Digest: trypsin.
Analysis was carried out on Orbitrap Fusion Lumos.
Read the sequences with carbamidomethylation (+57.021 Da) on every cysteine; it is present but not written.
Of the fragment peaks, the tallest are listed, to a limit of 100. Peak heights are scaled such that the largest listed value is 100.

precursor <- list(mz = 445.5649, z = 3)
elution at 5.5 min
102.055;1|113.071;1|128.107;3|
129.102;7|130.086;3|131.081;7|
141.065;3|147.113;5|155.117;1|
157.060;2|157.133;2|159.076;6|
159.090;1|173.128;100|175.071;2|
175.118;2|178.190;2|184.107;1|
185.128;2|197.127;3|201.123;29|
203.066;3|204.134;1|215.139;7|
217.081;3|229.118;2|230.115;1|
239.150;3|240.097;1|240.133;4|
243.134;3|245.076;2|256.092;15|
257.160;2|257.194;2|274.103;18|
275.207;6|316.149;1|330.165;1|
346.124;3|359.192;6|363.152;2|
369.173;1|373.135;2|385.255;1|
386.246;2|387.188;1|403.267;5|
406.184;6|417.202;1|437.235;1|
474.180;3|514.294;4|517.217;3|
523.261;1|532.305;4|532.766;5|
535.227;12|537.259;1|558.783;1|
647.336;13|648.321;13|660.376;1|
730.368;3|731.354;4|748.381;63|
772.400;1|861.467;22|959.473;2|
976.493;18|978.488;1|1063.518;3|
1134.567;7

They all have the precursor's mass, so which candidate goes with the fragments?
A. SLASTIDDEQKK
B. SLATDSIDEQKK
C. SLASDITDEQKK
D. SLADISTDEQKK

C, peptide SLASDITDEQKK. Series b and y, matched ions: 10 for A, 8 for B, 12 for C and 10 for D.

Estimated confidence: secure, 99%
Peak annotations:
- a2, 173.128
- y6, 748.381
- b2, 201.123
- y7, 861.467
- ASD internal, 274.103
- y8, 976.493
- ASD-H2O internal, 256.092
- y5, 647.336
- y1-H2O, 129.102
- IT internal, 215.139
- y10, 1134.567
- AS-CO internal, 131.081
- y2, 275.207
- b4, 359.192
- AS internal, 159.076
- y3, 403.267
- y1, 147.113
- y4, 532.305
- y6-NH3, 731.354
- y4-H2O, 514.294
- TDE internal, 346.124
- SD internal, 203.066
- AS-H2O internal, 141.065
- TDEQ internal, 474.180
- y9, 1063.518
- TD internal, 217.081
- y1-NH3, 130.086
- IT-H2O internal, 197.127
- y6-H2O, 730.368
- QK internal, 257.160
- LA-CO internal, 157.133
- DI internal, 229.118
- DEQ internal, 373.135
- LA internal, 185.128
- DE internal, 245.076
- SD-CO internal, 175.071
- y2-H2O, 257.194
- y8-NH3, 959.473
- y3-H2O, 385.255
- DIT internal, 330.165
- imm(E), 102.055
- SDI internal, 316.149
- LASD internal, 387.188
- y9-H2O^2, 523.261
- y10-H2O^2, 558.783